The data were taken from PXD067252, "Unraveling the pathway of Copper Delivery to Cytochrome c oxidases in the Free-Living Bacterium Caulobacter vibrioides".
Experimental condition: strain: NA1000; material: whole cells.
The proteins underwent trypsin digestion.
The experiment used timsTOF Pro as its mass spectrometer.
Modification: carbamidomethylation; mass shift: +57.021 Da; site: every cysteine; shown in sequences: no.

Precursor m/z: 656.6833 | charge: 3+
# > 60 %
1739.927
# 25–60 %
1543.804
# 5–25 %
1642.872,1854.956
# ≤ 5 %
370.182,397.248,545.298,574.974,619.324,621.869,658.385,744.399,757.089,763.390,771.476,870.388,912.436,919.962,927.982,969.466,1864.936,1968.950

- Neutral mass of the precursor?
  Multiplying (m/z − 1.00728) by 3 gives a neutral mass of 1967.028 Da.

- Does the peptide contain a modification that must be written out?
  No, none.

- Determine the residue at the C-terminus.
  R = arginine.

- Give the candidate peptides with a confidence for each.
  LDPVGEDRVESLLEQIR - very strong, 99%

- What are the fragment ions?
  1739.927	y15
1543.804	y13
1642.872	y14
1854.956	y16
545.298	y4
927.982	y16^2
658.385	y5
771.476	y6

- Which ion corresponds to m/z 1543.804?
  The peak at m/z 1543.804 belongs to y13, i.e. the last 13 residues (GEDRVESLLEQIR), charge 1+.